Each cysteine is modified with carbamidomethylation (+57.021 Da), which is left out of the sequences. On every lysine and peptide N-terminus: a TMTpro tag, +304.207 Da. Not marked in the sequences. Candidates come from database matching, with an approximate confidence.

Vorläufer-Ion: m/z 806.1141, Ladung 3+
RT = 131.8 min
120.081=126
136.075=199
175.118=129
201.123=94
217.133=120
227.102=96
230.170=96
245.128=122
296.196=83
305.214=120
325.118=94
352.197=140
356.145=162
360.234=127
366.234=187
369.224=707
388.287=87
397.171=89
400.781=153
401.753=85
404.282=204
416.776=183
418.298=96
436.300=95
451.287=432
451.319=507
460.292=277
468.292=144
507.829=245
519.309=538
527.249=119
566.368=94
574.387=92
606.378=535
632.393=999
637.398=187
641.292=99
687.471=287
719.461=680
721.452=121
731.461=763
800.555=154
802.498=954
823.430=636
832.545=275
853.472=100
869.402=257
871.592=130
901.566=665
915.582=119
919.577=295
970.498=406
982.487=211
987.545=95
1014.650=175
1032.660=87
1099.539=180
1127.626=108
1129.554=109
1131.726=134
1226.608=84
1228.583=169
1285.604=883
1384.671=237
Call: TSLILSLVGEEFPEEVPPR
Reliability: firm, 99%
Mods: only the fixed ones; Intensity explained: 45%; Backbone bonds with an ion: 13 of 18; Source protein: Mitochondrial Rho GTPase 2 (RHOT2, Q8IXI1); Protein positions: 18-36; Organism: Homo sapiens; Neutral mass: 2415.320 Da; Order not fixed by the main ion series: T1-L3, P13-E15
Fragment assignments:
- y1, 175.118
- y3, 369.224
- y4, 468.292
- y7, 823.430
- y8, 970.498
- y9, 1099.539
- y10, 1228.583
- y11, 1285.604
- y12, 1384.671
- b3, 606.378
- b4, 719.461
- b5, 832.545
- b6, 919.577
- b7, 1032.660
- b8, 1131.726
- y3-NH3, 352.197
- b6-H2O, 901.566
- b7-H2O, 1014.650
- int SL, 201.123
- int FP-CO, 217.133
- int PE, 227.102
- int FP, 245.128
- int PEE, 356.145
- imm. F, 120.081
- whole tag, 305.214
Looks chimeric with: VLGILAM[+15.9949]IDEGETDWK (3+, m/z 805.44): y1 451.319, b3 574.387, y2 637.398, b4 687.471, b5 800.555, y4 853.472, b6 871.592

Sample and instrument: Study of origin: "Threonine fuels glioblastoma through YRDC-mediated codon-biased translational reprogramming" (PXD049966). organism=Homo sapiens. Experimental condition: strain: GSC456; material: glioblastoma stem cells; health: glioblastoma; fraction: 04. Proteins were digested with trypsin. Tandem mass spectra were obtained on Orbitrap Fusion Lumos by means of HCD fragmentation.